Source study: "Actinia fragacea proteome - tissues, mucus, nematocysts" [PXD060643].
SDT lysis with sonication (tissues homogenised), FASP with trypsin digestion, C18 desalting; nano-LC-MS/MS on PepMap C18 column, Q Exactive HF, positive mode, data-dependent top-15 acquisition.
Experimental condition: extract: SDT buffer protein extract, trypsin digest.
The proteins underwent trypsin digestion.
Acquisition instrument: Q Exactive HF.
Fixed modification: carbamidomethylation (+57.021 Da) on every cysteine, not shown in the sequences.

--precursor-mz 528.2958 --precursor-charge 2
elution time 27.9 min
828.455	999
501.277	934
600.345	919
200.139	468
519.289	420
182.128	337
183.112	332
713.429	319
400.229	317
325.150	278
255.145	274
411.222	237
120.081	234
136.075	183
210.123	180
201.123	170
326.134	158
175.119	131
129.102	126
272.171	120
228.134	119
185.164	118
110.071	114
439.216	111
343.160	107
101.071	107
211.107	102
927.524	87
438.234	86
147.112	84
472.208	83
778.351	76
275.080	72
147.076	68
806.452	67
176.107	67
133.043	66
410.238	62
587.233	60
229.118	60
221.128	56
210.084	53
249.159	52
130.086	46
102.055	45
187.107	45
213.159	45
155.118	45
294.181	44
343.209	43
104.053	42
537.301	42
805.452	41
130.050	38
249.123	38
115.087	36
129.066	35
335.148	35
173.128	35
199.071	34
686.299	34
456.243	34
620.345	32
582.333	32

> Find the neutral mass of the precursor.
Neutral mass: 1054.577 Da; formula: (m/z − 1.00728) × 2.

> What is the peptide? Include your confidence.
{"QVDIVTGAPR": "firm"}

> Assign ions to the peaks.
{"y1": 175.119, "y2": 272.171, "y3": 343.209, "y4": 400.229, "y5": 501.277, "y6": 600.345, "y7": 713.429, "y8": 828.455, "y9": 927.524, "b2": 228.134, "b3": 343.160, "b4": 456.243, "y2-NH3": 255.145, "y6-H2O": 582.333, "b2-H2O": 210.123, "b2-NH3": 211.107, "b3-H2O": 325.150, "b3-NH3": 326.134, "b4-H2O": 438.234, "b4-NH3": 439.216, "b5-H2O": 537.301, "a1": 101.071, "a2": 200.139, "precursor-H2O++": 519.289, "internal-GA": 129.066, "internal-VT-CO": 173.128, "internal-VT-H2O": 183.112, "internal-IV-CO": 185.164, "internal-VT": 201.123, "internal-IV": 213.159, "internal-DI": 229.118}

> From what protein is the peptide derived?
Integrin alpha-6-like isoform X1 (LOC116297962, A0A6P8IBG7, Actinia tenebrosa), residues 280 to 289.